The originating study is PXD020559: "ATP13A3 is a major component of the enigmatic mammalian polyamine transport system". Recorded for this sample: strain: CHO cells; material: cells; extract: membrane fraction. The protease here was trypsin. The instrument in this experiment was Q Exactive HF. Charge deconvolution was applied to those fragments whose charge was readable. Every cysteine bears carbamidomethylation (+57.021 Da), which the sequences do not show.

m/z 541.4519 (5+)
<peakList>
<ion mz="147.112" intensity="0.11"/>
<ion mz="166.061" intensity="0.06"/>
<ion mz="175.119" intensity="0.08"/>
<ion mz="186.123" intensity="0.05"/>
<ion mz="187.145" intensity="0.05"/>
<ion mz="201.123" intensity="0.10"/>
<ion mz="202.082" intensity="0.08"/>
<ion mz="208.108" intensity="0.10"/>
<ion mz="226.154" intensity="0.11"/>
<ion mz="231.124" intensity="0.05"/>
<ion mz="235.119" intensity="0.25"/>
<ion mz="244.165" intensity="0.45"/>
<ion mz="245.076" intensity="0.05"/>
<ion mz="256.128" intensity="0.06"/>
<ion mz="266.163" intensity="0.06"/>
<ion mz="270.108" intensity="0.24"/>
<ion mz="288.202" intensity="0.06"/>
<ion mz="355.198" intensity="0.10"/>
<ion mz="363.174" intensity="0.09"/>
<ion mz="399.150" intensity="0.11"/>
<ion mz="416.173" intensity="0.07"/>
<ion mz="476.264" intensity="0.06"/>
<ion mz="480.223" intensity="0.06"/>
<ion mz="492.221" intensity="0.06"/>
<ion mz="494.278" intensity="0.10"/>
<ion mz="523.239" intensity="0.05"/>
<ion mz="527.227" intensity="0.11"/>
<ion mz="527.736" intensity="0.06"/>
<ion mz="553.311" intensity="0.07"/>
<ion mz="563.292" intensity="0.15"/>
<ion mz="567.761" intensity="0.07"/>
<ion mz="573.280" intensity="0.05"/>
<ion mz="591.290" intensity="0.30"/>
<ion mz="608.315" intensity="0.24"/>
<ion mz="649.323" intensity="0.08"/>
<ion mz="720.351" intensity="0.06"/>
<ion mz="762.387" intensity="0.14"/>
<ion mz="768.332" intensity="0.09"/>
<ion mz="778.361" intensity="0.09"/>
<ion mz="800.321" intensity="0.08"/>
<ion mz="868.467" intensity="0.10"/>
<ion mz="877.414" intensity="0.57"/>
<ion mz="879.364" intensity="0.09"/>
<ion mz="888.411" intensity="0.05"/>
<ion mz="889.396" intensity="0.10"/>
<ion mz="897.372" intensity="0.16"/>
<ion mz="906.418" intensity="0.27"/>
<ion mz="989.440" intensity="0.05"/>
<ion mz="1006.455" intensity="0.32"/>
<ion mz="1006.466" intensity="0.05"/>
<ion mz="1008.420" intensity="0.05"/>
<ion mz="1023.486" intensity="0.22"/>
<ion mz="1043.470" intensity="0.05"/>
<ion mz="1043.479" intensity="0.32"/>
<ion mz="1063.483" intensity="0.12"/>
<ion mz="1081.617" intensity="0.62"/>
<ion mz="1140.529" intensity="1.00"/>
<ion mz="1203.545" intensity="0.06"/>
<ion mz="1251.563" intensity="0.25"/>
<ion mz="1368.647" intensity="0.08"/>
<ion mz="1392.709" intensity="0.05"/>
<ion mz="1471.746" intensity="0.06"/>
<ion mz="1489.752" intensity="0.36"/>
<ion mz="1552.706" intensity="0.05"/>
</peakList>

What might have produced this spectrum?
KHEVNPGDEQSNVEPHQEFEEPK, probability 99%

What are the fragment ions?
{"147.112": "y1", "202.082": "int SN", "226.154": "y2-H2O", "235.119": "int PH", "244.165": "y2", "245.076": "int DE", "266.163": "b2", "270.108": "int PGD", "355.198": "y3-H2O", "363.174": "int PHQ", "399.150": "int PGDE", "476.264": "b4-H2O", "480.223": "int HEVN", "492.221": "int EPHQ", "567.761": "b10(2+)", "591.290": "b5-NH3", "608.315": "b5", "649.323": "y5", "762.387": "b7", "768.332": "int PHQEFE", "778.361": "y6", "877.414": "b8", "888.411": "y7-H2O", "889.396": "y7-NH3", "906.418": "y7", "1006.455": "b9", "1043.479": "y8", "1140.529": "y9", "1203.545": "b11-H2O", "1251.563": "y10-H2O", "1368.647": "y11"}

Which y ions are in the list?
y1, y2, y5, y6, y7, y8, y9 and y11.